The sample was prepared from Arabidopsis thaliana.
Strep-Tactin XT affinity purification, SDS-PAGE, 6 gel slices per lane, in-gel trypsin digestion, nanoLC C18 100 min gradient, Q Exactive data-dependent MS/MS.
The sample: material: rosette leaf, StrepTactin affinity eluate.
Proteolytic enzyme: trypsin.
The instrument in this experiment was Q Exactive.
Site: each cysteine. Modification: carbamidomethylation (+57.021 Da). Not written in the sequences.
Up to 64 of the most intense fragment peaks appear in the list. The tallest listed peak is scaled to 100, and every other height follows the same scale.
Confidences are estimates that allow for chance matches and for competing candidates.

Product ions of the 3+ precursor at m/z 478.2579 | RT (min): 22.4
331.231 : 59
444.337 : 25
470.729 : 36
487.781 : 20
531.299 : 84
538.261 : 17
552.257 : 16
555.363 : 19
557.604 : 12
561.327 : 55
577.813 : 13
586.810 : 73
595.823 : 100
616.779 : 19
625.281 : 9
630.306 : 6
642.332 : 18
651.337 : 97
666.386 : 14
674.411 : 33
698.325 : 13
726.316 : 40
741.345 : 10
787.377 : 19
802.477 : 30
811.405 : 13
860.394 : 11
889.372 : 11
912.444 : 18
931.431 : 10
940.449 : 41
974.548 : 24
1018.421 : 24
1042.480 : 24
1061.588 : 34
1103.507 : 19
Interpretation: LEESGDKITEALK
Confidence in the match: near certain
Other candidates: none
Modifications: none | Molecular formula: C61H105N15O24 | Error: +4.3 ppm | Share of listed intensity explained: 55% | Bonds covered: 6 of 12 | Precursor neutral mass: 1431.752 Da
Fragment ions:
331.23 → y3
561.33 → y5
674.41 → y6
974.55 → y9
487.78 → y9²⁺
1061.59 → y10
531.30 → y10²⁺
595.82 → y11²⁺
586.81 → y11-H2O²⁺
651.34 → y12-H2O²⁺
741.35 → b7-H2O